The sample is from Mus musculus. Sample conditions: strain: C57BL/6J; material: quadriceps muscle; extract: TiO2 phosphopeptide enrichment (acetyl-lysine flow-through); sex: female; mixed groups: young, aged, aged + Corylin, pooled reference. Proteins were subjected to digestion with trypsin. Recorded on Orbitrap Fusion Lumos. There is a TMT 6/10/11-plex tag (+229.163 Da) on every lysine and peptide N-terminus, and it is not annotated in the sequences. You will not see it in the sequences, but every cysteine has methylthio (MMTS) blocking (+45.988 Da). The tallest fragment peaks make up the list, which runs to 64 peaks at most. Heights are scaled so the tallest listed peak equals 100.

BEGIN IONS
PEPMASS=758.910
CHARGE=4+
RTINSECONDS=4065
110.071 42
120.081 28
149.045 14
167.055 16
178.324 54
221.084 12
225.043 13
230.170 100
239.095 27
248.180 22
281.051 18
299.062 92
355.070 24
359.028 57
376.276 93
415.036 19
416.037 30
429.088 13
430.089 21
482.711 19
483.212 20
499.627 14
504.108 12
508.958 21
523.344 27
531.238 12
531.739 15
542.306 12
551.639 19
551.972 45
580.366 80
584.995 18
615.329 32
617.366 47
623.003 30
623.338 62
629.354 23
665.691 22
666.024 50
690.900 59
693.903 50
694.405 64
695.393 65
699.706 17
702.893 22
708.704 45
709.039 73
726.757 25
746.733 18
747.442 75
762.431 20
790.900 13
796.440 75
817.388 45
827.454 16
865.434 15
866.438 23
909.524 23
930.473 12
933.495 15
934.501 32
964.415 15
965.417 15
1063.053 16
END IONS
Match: AAQDSDLVKHEVDQELTDGFK [0.99]
Bonds covered: 14 of 20; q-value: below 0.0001
Fragment ions:
m/z 110.071: immonium H
m/z 120.081: immonium F
m/z 230.170: tag ion
m/z 376.276: y1
m/z 523.344: y2
m/z 551.639: b11^3
m/z 580.366: y3
m/z 615.329: b4
m/z 623.003: b13^3
m/z 623.338: b13^3 M+1
m/z 665.691: b14^3
m/z 666.024: b14^3 M+1
m/z 693.903: b9^2
m/z 694.405: b9^2 M+1
m/z 695.393: y4
m/z 708.704: b15^3
m/z 709.039: b15^3 M+1
m/z 762.431: b10^2
m/z 796.440: y5
m/z 817.388: b6
m/z 909.524: y6
m/z 930.473: b7